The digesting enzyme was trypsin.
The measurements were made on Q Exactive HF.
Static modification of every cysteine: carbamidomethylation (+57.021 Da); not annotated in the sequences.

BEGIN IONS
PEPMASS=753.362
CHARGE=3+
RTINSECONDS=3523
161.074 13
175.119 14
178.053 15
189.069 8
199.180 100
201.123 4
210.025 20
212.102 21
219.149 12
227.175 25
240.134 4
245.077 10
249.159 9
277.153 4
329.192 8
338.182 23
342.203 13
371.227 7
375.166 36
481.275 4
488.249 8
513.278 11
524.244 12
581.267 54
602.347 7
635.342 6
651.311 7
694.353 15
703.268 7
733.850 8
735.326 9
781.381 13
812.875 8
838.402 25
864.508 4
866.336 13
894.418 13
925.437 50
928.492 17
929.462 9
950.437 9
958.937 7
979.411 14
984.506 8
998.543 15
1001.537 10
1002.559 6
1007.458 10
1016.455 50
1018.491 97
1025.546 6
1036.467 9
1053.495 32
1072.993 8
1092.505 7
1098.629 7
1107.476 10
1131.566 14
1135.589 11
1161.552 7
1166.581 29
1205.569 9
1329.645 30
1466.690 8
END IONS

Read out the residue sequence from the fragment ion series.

The precursor has m/z 753.362 and charge 3+, which gives a neutral mass of 2257.064 Da.

The y ions, taken from the C-terminus, build up from water plus a proton (19.018):
y1 175.119: +156.101 = R
y2 338.182: +163.063 = Y
y 524.244: +186.062 = maybe W, or A + D, or E + G; order not shown
y 581.267: +57.023 = G
y 694.353: +113.086 = L/I
y 781.381: +87.028 = S
y 838.402: +57.021 = G
y 925.437: +87.035 = S
y 1053.495: +128.058 = Q
y 1166.581: +113.086 = L/I
y 1329.645: +163.064 = Y
y 1466.690: +137.045 = H
The whole peptide (MH+) lies 791.38 above the last y ion, matching a gap (residues unknown)

Reading the b ions from the N-terminus, with a proton (1.007) as the start:
b2 227.175: +226.168 = a mass that would fit L/I + L/I
b3 342.203: +115.028 = D
b 1092.505: +750.302 = a gap (residues unknown)
b 1205.569: +113.064 = L/I

b 342.203 plus y 1466.690 differs from the neutral mass plus two protons by 450.19 = a gap (residues unknown)

Result: <gap 226.168>D<gap 450.19>HYLQSGSLG<gap 186.062>YR, incomplete where a mass is shown. L stands for leucine or isoleucine, which have the same mass.

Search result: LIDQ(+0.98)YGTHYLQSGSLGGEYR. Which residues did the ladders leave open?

226.168 Da is LI, whose residues add up to 226.168.
450.19 Da is Q(+0.98)YGT, whose residues add up to 450.175.
186.062 Da is GE, whose residues add up to 186.064.
The peptide's calculated mass is 2257.065 Da.

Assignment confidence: confident
Peak labels: [(175.119, "y1"), (199.180, "a2"), (201.123, "SL internal"), (227.175, "b2"), (245.077, "DQ(+0.98) internal"), (249.159, "YL-CO internal"), (277.153, "YL internal"), (338.182, "y2"), (342.203, "b3"), (524.244, "y4"), (581.267, "y5"), (694.353, "y6"), (733.850, "y13++"), (781.381, "y7"), (812.875, "y15++"), (838.402, "y8"), (894.418, "y16++"), (925.437, "y9"), (950.437, "y17-NH3++"), (958.937, "y17++"), (1007.458, "y18-H2O++"), (1016.455, "y18++"), (1036.467, "y10-NH3"), (1053.495, "y10"), (1072.993, "y19++"), (1092.505, "b9"), (1166.581, "y11"), (1205.569, "b10"), (1329.645, "y12"), (1466.690, "y13")]